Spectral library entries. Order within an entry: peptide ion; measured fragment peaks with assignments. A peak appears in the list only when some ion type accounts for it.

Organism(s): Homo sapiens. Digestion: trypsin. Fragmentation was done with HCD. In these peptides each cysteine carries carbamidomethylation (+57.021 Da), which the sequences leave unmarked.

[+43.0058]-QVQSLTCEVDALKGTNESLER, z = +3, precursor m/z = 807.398
172.071 = 100 = b1
905.429 = 76 = y8
1332.679 = 50 = y12
1033.525 = 48 = y9
1217.652 = 36 = y11
1146.608 = 30 = y10
175.119 = 22 = y1
271.140 = 21 = b2
1431.734 = 21 = y13
144.076 = 19 = a1
228.134 = 19 = int(VQ)
262.086 = 18 = int(TC)
911.434 = 18 = y16++
504.277 = 14 = y4
391.126 = 14 = int(TCE)
290.079 = 14 = int(CE)
848.406 = 14 = y7
1067.006 = 14 = y19-NH3++
344.142 = 9 = int(EVD)
254.114 = 8 = b2-NH3
780.894 = 8 = y14++
216.097 = 8 = int(QS)
215.138 = 8 = int(LT)
304.161 = 8 = y2
How sure: high

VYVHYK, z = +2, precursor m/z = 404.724
235.146 = 100 = a2
136.077 = 91 = imm. Y
546.307 = 88 = y4
709.369 = 82 = y5
400.200 = 66 = int(YVH)
310.178 = 50 = y2
447.237 = 50 = y3
237.136 = 33 = int(VH)
263.141 = 26 = b2
301.131 = 18 = int(HY)
110.072 = 17 = imm. H
129.103 = 17 = y1-H2O
563.266 = 14 = int(YVHY)
355.189 = 12 = y5++
147.114 = 12 = y1
273.137 = 9 = int(HY-CO)
209.141 = 4 = int(VH-CO)
130.088 = 4 = y1-NH3
528.297 = 4 = y4-H2O
How sure: high